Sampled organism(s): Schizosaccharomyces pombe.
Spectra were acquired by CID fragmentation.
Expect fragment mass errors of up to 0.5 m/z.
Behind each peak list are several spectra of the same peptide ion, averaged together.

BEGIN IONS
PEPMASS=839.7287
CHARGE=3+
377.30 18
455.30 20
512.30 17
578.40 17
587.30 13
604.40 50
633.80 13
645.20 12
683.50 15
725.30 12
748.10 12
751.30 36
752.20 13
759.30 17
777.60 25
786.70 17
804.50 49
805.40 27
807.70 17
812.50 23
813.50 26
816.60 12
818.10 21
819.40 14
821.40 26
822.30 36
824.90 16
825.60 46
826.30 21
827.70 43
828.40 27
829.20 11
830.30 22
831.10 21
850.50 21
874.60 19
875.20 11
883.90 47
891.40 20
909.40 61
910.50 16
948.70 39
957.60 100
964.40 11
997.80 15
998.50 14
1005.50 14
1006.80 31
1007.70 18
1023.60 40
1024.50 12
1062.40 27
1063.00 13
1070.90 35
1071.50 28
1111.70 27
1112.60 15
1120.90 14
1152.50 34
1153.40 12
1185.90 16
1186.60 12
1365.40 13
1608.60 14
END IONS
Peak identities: 377.30 (b3), 455.30 (y8++), 512.30 (y9++), 578.40 (y5), 587.30 (b5-NH3), 604.40 (b5), 633.80 (y11++), 683.50 (b11++), 725.30 (y6), 748.10 (b12++), 751.30 (b6), 752.20 (b6 isotope), 777.60 (y13++), 812.50 (y7), 825.60 (y14-H2O++), 850.50 (b7), 883.90 (y15++), 891.40 (y8-H2O), 909.40 (y8), 910.50 (y8 isotope), 948.70 (y16-H2O++), 957.60 (y16++), 964.40 (b8), 1005.50 (y9-H2O), 1006.80 (y17++), 1023.60 (y9), 1024.50 (y9 isotope), 1070.90 (y18++), 1111.70 (y19-H2O++), 1120.90 (y19++), 1152.50 (y10), 1153.40 (y10 isotope), 1608.60 (b13)
Top candidate: NYVQVFVNC(+57.02)QIENPSFDSQTK (0.99)
Calculated monoisotopic mass: 2516.1642 Da | Matched intensity: 58% | Protein match: DNA topoisomerase 2 (top2, P08096) | Location: 403-423 | Protein's organism: Schizosaccharomyces pombe